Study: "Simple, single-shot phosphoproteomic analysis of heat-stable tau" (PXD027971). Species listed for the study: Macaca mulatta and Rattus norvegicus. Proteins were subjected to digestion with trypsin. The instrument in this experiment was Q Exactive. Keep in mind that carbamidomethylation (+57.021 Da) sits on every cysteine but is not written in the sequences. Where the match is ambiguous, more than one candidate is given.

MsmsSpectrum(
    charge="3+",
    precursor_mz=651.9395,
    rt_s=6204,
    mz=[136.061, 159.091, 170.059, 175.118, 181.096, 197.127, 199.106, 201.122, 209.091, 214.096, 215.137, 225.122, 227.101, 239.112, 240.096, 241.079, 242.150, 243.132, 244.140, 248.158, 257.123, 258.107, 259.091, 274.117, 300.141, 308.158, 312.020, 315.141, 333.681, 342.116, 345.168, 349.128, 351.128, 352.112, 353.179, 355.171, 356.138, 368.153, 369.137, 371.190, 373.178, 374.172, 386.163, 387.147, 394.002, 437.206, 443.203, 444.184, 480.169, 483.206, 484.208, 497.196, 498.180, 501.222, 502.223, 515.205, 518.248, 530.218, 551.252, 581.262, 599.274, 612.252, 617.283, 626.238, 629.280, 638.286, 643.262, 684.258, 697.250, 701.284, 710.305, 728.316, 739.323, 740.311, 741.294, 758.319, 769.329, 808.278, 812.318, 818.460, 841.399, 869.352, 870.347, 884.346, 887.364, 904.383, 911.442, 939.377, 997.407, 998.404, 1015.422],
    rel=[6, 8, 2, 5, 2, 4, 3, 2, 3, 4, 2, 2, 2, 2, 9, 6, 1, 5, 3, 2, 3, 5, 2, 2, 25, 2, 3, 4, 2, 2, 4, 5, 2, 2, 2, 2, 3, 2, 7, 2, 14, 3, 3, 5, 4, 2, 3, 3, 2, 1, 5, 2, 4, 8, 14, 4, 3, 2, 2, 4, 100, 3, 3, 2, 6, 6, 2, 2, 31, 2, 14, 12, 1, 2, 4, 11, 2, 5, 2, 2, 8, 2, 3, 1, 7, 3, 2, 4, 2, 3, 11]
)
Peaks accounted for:
mz,ion
175.118,y1 +R
342.116,y2 +S[+79.9663]
697.250,y5 +PEE
349.128,y5²⁺
939.377,y7 +LE
501.222,b3 +WWQ
629.280,b4 +Q
758.319,b5 +E
887.364,b6 +E
1015.422,b7 +Q
244.140,y2-H3PO4
373.178,y3-H3PO4
502.223,y4-H3PO4
599.274,y5-H3PO4
300.141,y5-H3PO4²⁺
728.316,y6-H3PO4
808.278,y6-H2O
841.399,y7-H3PO4
612.252,b4-NH3
740.311,b5-H2O
741.294,b5-NH3
869.352,b6-H2O
997.407,b7-H2O
998.404,b7-NH3
345.168,a2
199.106,int(EP-CO)
209.091,int(EP-H2O)
215.137,int(LE-CO)
225.122,int(LE-H2O)
227.101,int(EP)
240.096,int(QE-H2O)
241.079,int(EE-H2O)
242.150,int(QL)
243.132,int(LE)
257.123,int(QQ)
258.107,int(QE)
259.091,int(EE)
315.141,int(WQ)
353.179,int(EQL-H2O)
368.153,int(QQE-H2O)
369.137,int(QEE-H2O)
371.190,int(EQL)
386.163,int(QQE)
387.147,int(QEE)
443.203,int(WQQ)
515.205,int(QQEE)
159.091,Imm-W
Interpretation: WWQQEEQLEPEES[+79.9663]R - 99%
Mods: phosphorylation on S13
Chemical formula: C82H117N22O32P
Theoretical neutral mass: 1952.7942 Da
Bond coverage: 8 of 13
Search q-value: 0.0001
Precursor neutral mass: 1952.797 Da
Order not fixed by the main ion series: W1-Q3, L8-E9, P10-E12